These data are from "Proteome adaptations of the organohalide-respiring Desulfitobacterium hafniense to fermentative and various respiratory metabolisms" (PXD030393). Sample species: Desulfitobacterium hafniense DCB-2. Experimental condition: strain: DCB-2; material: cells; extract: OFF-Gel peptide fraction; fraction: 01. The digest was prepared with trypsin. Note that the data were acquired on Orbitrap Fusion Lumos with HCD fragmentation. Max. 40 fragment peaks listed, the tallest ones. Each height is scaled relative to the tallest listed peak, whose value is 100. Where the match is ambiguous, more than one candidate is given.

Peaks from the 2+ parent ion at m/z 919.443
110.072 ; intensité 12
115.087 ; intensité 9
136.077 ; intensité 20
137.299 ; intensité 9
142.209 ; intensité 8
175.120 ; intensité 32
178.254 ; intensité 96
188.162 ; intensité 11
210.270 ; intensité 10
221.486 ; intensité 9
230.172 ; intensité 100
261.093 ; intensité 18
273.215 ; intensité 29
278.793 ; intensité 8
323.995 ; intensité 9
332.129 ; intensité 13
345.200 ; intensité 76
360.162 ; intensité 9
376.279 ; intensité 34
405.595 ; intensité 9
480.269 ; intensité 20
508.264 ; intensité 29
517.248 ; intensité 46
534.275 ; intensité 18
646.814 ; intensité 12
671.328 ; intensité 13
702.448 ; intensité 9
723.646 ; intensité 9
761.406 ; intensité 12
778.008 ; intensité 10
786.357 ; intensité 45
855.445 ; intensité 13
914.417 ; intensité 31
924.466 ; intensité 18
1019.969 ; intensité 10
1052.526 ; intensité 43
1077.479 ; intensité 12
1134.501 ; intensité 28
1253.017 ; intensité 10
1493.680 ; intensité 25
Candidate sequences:
* [TMT6plex]-DYYDQYGVAPM[Dioxidation]VR (85%)
Mods: a TMT 6/10/11-plex tag on the N-terminus and dioxidation on M11
Elemental formula: C79[13C]4H121N18[15N]O26S
Bonds covered: 9 of 12
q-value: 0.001
Protein: Sulfur relay protein, TusE/DsrC/DsvC family (Dhaf_0261, B8G0R0)
Taxon: Desulfitobacterium hafniense
Neutral mass: 1836.871 Da
Peak labels: 136.08 [Imm-Y]; 175.12 [y1+]; 230.17 [whole tag]; 261.09 [int. PM[Dioxidation]]; 332.13 [int. APM[Dioxidation]]; 345.20 [b1+]; 360.16 [int. PM[Dioxidation]V]; 480.27 [a2+]; 508.26 [b2+]; 517.25 [y4-NH3+]; 534.28 [y4+]; 671.33 [b3+]; 761.41 [y7+]; 786.36 [b4+]; 914.42 [b5+]; 924.47 [y8+]; 1052.53 [y9+]; 1077.48 [b6+]; 1134.50 [b7+]; 1493.68 [y12+]